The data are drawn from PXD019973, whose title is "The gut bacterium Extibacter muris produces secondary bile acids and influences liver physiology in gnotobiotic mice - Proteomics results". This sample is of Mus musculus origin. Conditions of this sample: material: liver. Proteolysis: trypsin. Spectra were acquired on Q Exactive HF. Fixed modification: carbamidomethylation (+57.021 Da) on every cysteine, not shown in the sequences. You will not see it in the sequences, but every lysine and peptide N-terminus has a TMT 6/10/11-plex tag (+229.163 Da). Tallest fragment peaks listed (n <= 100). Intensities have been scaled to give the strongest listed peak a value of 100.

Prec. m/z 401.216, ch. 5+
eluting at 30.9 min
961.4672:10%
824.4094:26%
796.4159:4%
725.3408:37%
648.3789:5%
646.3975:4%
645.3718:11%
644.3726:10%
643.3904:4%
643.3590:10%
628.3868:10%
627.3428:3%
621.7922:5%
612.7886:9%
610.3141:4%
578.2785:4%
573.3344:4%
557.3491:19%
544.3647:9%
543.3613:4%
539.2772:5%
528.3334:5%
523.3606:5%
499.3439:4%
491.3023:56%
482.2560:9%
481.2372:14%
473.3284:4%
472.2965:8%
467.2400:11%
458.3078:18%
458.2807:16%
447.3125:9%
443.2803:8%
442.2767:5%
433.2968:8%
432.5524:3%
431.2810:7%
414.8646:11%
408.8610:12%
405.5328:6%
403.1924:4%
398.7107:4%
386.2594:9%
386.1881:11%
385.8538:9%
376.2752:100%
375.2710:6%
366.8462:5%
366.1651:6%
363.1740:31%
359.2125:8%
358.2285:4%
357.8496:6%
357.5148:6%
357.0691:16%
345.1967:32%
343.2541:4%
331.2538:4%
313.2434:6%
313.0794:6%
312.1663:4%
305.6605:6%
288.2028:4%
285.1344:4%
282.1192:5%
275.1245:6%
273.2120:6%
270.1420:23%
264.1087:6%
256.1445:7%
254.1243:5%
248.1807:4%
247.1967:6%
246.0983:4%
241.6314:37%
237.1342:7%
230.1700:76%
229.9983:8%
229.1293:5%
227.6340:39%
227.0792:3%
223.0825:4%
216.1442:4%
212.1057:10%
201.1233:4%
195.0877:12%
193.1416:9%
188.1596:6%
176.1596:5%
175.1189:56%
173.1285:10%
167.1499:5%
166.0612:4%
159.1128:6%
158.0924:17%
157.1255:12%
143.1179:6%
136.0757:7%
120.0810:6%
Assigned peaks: y1 +K at 376.2752 | y2 +D at 491.3023 | b1 +D at 345.1967 | b2 +H at 482.2560 | b2²⁺ at 241.6314 | b3 +G at 539.2772 | b3²⁺ at 270.1420 | b4 +A at 610.3141 | b4²⁺ at 305.6605 | b5 +D at 725.3408 | b5²⁺ at 363.1740 | b6 +V at 824.4094 | b7 +H at 961.4672 | b7²⁺ at 481.2372 | b8³⁺ +H at 366.8462 | b9²⁺ +G at 578.2785 | b9³⁺ at 385.8538 | b10²⁺ +S at 621.7922 | b10³⁺ at 414.8646 | y4-H2O at 643.3904 | b10-H2O²⁺ at 612.7886 | a6 at 796.4159 | internal-HGS-H2O at 264.1087 | internal-HGS at 282.1192 | intact tag at 230.1700 | b9³⁺+i at 386.1881
Call: DHGADVHHGSVGLDK
Reliability: very strong
Modified residues: only the fixed ones
Theoretical neutral mass: 2001.0434 Da
Matched intensity: 47%
Backbone bonds with an ion: 12 of 14
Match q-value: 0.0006
From protein: Multiple coagulation factor deficiency protein 2 homolog (Mcfd2, Q8K5B2)
Species: Mus musculus
Precursor neutral mass: 2001.044 Da
Termini: one end was not made by the enzyme